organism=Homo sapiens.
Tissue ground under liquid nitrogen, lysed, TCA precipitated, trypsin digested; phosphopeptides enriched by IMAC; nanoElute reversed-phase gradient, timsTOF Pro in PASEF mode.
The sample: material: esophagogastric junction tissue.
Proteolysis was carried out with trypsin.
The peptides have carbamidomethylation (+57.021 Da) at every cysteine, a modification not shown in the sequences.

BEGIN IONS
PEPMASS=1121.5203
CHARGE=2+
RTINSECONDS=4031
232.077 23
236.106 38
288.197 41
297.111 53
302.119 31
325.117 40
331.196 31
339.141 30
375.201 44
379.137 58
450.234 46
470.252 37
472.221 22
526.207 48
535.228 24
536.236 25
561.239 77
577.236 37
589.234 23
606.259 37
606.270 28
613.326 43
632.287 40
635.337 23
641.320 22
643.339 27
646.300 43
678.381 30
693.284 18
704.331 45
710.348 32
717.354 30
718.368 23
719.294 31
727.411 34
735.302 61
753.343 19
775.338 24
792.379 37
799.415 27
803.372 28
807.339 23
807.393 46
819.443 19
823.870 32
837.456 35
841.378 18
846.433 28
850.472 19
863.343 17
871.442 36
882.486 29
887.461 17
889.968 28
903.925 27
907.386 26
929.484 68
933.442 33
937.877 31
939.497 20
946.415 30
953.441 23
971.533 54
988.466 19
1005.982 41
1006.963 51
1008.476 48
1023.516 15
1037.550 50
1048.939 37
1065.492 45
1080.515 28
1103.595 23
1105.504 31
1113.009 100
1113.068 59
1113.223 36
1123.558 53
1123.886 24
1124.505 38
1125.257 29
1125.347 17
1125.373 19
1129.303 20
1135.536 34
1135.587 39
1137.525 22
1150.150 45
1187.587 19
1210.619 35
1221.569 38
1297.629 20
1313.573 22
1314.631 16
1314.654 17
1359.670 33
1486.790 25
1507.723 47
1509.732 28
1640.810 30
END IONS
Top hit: not identified
Observed mass: 2241.026 Da